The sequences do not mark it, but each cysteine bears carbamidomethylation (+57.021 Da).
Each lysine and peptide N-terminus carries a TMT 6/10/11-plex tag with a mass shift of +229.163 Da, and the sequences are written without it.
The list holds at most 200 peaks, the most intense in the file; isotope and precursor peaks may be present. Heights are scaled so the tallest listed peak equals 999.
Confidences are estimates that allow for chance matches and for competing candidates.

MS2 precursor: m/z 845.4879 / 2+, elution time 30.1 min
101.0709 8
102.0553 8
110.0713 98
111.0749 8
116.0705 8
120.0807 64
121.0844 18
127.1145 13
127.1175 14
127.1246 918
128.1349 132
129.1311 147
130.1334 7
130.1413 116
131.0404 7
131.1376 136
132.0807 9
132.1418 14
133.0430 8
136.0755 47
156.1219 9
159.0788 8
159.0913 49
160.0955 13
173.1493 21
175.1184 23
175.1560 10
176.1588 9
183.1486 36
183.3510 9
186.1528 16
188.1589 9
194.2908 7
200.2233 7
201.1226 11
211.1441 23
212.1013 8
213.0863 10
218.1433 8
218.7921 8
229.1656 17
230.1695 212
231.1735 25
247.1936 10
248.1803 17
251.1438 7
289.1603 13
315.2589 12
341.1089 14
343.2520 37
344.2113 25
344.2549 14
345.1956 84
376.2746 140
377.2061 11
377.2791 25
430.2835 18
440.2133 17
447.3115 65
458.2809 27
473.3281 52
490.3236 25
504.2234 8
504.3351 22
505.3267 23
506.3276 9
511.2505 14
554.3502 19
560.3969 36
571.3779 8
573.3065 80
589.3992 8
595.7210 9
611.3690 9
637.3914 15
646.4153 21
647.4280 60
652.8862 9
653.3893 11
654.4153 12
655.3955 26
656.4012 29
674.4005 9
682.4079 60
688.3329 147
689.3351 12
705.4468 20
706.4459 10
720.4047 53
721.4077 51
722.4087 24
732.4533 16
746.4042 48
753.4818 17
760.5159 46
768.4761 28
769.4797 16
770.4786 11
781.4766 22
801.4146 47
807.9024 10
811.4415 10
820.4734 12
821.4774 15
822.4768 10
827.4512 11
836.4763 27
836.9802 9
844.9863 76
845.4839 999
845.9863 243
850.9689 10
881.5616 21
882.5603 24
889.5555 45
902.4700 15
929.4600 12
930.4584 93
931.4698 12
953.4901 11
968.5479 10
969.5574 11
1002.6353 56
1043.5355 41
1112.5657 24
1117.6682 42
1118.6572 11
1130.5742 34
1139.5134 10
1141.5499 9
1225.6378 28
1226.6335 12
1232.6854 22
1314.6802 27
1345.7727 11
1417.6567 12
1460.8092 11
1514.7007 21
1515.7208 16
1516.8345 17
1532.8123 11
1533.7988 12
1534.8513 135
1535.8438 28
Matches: {"DIDDLELSLAK": "firm"}
PTMs: only the fixed ones | Elemental formula: C69[13C]8H130N14[15N]2O25 | Monoisotopic mass: 1688.9602 Da | Precursor error: +0.6 ppm | Explained intensity: 68% | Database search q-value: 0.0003 | Measured neutral mass: 1688.961 Da | Order not shown by the fragments: none
Identified fragments: 102.0553 [E immonium] | 127.1246 [reporter ion] | 128.1349 [reporter ion] | 129.1311 [reporter ion] | 130.1334 [reporter ion] | 130.1413 [reporter ion] | 131.1376 [reporter ion] | 132.1418 [reporter ion+i] | 230.1695 [cleaved tag] | 231.1735 [cleaved tag+i] | 345.1956 [b1] | 376.2746 [y1] | 377.2791 [y1+i] | 430.2835 [a2] | 447.3115 [y2] | 458.2809 [b2] | 560.3969 [y3] | 573.3065 [b3] | 647.4280 [y4] | 688.3329 [b4] | 689.3351 [b4+i] | 760.5159 [y5] | 801.4146 [b5] | 836.4763 [p-H2O^2] | 836.9802 [p-H2O^2+i] | 845.4839 [p^2] | 845.9863 [p^2+i] | 889.5555 [y6] | 902.4700 [a6] | 930.4584 [b6] | 931.4698 [b6+i] | 1002.6353 [y7] | 1043.5355 [b7] | 1112.5657 [b8-H2O] | 1117.6682 [y8] | 1130.5742 [b8] | 1225.6378 [b9-H2O] | 1226.6335 [b9-H2O+i] | 1232.6854 [y9] | 1314.6802 [b10] | 1345.7727 [y10]

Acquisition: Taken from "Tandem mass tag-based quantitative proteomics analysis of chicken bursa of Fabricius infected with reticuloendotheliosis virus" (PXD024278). The sample comes from Gallus gallus. Recorded for this sample: strain: specific-pathogen-free chicken; material: bursa of Fabricius; fraction: 5. The protease here was trypsin. Spectra from Q Exactive Plus, fragmentation method HCD.